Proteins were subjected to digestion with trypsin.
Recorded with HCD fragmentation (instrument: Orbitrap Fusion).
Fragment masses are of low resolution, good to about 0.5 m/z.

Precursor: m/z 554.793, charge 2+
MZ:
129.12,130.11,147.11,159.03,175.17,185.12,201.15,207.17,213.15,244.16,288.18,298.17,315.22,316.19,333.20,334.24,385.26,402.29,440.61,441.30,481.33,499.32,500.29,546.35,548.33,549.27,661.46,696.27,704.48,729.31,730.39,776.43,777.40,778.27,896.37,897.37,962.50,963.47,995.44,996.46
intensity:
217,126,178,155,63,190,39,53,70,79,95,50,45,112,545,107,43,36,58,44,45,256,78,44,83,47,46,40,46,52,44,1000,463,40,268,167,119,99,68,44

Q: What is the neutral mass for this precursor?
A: Taking the proton mass 1.00728 off the m/z and then multiplying by 2 gives 1107.571 Da.

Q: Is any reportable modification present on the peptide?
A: No, none.

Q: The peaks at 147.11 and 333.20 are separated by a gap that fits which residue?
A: With a residue mass of 186.08, tryptophan (W) matches the gap of 186.09.

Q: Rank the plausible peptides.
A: IDRLYDWK - 0.99

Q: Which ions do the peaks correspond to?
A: 147.11 -> y1; 333.20 -> y2; 995.44 -> y7; 385.26 -> b3; 661.46 -> b5; 776.43 -> b6; 962.50 -> b7; 129.12 -> y1-H2O; 315.22 -> y2-H2O; 316.19 -> y2-NH3; 481.33 -> b4-NH3; 201.15 -> a2; 159.03 -> W immonium; 777.40 -> b6 isotope; 996.46 -> y7 isotope